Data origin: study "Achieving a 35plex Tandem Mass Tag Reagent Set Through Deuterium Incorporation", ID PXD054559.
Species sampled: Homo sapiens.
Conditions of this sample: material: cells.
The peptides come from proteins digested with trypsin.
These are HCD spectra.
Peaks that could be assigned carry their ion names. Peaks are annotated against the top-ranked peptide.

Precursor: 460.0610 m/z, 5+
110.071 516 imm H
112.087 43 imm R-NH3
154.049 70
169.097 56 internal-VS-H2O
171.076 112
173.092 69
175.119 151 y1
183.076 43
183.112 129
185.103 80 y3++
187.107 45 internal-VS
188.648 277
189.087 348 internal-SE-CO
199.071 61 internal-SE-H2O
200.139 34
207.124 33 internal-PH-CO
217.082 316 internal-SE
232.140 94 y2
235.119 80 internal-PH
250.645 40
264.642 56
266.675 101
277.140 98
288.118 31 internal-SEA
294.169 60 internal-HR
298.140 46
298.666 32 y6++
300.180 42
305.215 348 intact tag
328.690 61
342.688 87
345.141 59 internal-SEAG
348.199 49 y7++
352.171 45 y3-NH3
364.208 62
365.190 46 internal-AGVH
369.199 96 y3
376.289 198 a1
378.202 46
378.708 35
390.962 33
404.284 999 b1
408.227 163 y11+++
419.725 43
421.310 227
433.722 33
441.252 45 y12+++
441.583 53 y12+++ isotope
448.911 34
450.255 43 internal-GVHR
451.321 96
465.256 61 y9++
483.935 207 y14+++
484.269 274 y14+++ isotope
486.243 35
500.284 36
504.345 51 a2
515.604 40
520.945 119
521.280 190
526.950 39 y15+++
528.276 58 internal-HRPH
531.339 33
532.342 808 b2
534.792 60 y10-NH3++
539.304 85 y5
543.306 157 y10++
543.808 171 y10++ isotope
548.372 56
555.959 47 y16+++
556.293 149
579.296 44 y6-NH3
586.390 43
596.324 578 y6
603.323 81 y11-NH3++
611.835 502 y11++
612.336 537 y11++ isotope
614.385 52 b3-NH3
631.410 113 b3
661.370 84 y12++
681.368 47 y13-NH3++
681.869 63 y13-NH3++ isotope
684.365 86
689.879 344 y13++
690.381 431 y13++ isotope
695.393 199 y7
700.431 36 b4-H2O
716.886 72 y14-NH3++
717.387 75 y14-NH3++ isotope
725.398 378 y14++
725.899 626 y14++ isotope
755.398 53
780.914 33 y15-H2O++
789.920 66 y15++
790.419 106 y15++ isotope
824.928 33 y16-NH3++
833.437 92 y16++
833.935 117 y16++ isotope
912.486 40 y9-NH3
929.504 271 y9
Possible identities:
#1 [TMTpro]-VQVSEAGVHRPHVGGIHGR | 99%
Monoisotopic mass: 2295.2633 Da
Mass error: +2.3 ppm
Matched intensity: 80%
Cleavages seen: 16 of 18
Source protein: E3 ubiquitin-protein ligase UHRF2 (UHRF2, Q96PU4)
Residues: 463-481